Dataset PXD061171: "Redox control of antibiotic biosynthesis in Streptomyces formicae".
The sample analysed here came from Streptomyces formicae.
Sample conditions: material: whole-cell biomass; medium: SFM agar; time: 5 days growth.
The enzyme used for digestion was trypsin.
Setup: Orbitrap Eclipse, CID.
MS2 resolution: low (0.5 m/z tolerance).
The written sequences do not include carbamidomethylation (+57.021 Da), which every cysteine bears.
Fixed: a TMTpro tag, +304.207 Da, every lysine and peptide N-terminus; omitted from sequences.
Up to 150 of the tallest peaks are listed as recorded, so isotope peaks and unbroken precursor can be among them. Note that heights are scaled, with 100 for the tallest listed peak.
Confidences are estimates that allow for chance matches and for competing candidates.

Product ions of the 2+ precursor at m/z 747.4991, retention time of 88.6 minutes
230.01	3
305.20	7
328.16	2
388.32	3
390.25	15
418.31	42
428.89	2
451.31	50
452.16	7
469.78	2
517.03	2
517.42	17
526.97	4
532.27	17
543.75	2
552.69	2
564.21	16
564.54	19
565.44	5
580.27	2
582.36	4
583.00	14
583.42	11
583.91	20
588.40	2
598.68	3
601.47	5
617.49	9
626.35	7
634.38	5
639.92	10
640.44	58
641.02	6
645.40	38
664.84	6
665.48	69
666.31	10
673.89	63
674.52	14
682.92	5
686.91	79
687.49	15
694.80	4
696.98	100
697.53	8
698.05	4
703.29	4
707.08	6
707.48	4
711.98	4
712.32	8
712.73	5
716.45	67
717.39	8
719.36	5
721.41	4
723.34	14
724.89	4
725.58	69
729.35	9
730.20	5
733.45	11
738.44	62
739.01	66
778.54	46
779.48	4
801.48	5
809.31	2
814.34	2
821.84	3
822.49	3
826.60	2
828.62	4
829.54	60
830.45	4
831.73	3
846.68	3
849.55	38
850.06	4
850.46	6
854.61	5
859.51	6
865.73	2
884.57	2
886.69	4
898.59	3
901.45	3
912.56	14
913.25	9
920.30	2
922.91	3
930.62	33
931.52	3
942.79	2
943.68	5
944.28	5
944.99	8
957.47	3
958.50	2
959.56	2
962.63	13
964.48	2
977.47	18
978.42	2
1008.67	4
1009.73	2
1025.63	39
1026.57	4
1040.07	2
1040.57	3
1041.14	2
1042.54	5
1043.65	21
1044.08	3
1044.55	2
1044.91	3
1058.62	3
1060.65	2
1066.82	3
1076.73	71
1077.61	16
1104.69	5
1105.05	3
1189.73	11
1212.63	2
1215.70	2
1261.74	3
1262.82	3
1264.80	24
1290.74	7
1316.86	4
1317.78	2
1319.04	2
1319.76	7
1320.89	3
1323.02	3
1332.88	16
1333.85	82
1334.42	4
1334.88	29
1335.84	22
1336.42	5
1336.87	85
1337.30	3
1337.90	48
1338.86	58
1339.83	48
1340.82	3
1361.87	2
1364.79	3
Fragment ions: y7 (1076.73), y3 (665.48), b4 (716.45), prec-H2O^2+ (738.44), b5 (829.54), y1 (451.31), y4 (778.54), b1 (418.31), b7-H2O (1025.63), b3 (645.40), y5 (849.55), b6 (930.62), b7 (1043.65), y2 (564.54), b2 (532.27), y7 M+1 (1077.61), a1 (390.25), b6-H2O (912.56), y6 (962.63), y3 M+1 (666.31), a3 (617.49), b4 M+1 (717.39), y1 M+1 (452.16), y2 M+1 (565.44), y4 M+1 (779.48), b5 M+1 (830.45), b6 M+1 (931.52)
Best match: LNLALTLK
Confidence: firm, 99%
Close rivals: none
Mods: only the fixed ones
Chemical formula: C57[13C]14H126N12[15N]4O17
Bonds covered: 7 of 7
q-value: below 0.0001
Protein: Energy-dependent translational throttle protein EttA (ettA, A0A291Q8M3)